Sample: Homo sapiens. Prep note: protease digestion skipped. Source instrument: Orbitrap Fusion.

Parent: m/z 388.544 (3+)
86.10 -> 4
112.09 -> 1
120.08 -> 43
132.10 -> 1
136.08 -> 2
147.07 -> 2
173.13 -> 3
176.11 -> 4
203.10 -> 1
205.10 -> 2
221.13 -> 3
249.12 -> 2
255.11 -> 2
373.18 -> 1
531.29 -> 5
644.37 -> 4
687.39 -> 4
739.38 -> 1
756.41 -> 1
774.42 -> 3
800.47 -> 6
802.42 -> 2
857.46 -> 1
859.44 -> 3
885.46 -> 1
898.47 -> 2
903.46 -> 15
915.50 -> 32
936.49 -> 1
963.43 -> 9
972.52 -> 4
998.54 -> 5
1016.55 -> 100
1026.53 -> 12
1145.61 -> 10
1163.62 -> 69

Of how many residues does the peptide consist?
9 residues long.

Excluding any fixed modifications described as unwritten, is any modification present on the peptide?
No reportable modification.

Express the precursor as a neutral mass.
Using (m/z − 1.00728) × 3, the mass is 1162.610 Da.

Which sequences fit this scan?
* FTDRLNREL	0.99

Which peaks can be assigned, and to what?
mz,ion
86.10,imm. L/I
112.09,imm. R-NH3
120.08,imm. F
132.10,y1
221.13,a2
249.12,b2
373.18,int TDR
531.29,y4
644.37,y5
800.47,y6
898.47,y7-NH3
915.50,y7
998.54,y8-H2O
1016.55,y8
1163.62,parent

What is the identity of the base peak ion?
Peak m/z 1016.55 -> y8: the last 8 residues (TDRLNREL), charge 1+.

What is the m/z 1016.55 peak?
The ion y8 accounts for m/z 1016.55: the last 8 residues (TDRLNREL), charge 1+.

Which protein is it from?
Actin-like protein 6A (ACTL6A, O96019), residues 360 to 368 (other genes whose proteins hold it: 1).

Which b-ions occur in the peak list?
b2.